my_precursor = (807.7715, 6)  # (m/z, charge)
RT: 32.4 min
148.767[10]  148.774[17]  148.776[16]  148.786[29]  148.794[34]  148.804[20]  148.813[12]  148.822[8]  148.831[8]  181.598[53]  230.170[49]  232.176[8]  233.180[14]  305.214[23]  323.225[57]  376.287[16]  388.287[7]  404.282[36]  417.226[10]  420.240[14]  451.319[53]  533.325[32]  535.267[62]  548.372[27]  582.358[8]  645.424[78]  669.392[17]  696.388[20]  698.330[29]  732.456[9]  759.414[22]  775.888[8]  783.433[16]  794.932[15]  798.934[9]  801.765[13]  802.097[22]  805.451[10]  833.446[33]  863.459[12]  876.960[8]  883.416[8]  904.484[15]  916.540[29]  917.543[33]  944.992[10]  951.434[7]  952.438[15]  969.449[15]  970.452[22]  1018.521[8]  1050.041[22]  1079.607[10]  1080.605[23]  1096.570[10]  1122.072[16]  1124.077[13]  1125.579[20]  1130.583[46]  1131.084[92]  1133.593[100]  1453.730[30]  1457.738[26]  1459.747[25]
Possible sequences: no reliable match

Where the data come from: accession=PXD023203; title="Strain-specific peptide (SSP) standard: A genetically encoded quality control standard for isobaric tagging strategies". Sampled organism(s): Mus musculus. Conditions of this sample: material: liver; mixed channels: liver from 8 mouse strains (129S1/SvImJ, A/J, C57BL/6J, CAST/EiJ, NOD/ShiLtJ, NZO/HlLtJ, PWK/PhJ, WSB/EiJ). Proteins were cut into peptides with trypsin. Note that the data were acquired on Orbitrap Eclipse with HCD fragmentation.